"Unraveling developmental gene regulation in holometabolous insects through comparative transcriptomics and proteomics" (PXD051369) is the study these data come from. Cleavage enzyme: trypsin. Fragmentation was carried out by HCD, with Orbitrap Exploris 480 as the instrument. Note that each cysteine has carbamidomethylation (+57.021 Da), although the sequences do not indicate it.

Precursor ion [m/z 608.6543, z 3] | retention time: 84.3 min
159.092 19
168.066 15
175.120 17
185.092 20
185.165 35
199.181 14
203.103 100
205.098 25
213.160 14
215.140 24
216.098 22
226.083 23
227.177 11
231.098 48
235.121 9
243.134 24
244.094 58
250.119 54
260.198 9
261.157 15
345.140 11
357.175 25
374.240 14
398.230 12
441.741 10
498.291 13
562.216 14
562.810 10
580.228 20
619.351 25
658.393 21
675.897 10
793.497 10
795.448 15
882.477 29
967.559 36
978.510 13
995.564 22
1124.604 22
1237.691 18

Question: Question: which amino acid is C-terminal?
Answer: K, lysine.

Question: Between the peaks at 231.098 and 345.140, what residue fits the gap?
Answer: Delta = 114.042; match: asparagine (N) (residue mass 114.043).

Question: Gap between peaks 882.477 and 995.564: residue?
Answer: The residue mass of leucine or isoleucine (L/I) is 113.084, which matches the gap of 113.087.

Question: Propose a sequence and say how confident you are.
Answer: TENEILELSHNAVNLK, 0.99

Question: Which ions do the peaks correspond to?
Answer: 203.103 a2+, 244.094 EN internal, 231.098 b2+, 882.477 y8+, 357.175 NEI internal, 619.351 y11++, 243.134 EI internal, 215.140 EI-CO internal, 226.083 EN-H2O internal, 216.098 EN-CO internal, 1124.604 y10+, 995.564 y9+, 658.393 y6+, 1237.691 y11+, 795.448 y7+, 199.181 IL-CO internal, 374.240 y3+, 498.291 y9++, 398.230 y7++, 227.177 IL internal, 345.140 b3+, 675.897 y12++, 441.741 y8++, 562.810 y10++, 260.198 y2+

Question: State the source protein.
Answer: V-type proton ATPase subunit a (A0A8R1WN65), residues 104 to 119.

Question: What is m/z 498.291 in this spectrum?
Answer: The annotation at m/z 498.291 is y9++, which stands for the last 9 residues (LSHNAVNLK), charge 2+.

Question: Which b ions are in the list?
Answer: b2 and b3.

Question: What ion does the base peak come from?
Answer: The peak at m/z 203.103 comes from a2+, that is, the first 2 residues (TE), charge 1+, minus CO.